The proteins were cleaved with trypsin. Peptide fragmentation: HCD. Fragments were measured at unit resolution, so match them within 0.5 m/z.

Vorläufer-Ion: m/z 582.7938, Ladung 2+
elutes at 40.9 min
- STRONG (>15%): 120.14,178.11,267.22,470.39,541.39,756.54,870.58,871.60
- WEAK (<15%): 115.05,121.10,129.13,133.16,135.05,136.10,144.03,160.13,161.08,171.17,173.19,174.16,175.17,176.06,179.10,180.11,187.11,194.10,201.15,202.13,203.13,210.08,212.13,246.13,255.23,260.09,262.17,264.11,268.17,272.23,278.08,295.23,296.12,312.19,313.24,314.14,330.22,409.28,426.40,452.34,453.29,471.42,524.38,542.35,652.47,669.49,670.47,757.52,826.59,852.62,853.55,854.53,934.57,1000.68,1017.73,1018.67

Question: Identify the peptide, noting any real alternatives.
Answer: FFNSQAPTPR (prob. 0.99)

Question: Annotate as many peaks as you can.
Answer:
y1 175.17
y2 272.23
y4 470.39
y5 541.39
y6 669.49
y7 756.54
y8 870.58
y9 1017.73
b2 295.23
b3 409.28
y2-NH3 255.23
y4-H2O 452.34
y5-NH3 524.38
y6-NH3 652.47
y8-H2O 852.62
y8-NH3 853.55
y9-NH3 1000.68
a2 267.22
y4 13C 471.42
y5 13C 542.35
y6 13C 670.47
y7 13C 757.52
y8-NH3 13C 854.53
y8 13C 871.60
y9 13C 1018.67

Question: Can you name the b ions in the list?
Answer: b2 and b3.

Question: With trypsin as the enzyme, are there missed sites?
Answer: Missed cleavages: none.

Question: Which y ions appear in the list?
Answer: y1, y2, y4, y5, y6, y7, y8 and y9.

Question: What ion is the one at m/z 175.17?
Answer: The ion at m/z 175.17 is y1, corresponding to the last residue (R), charge 1+.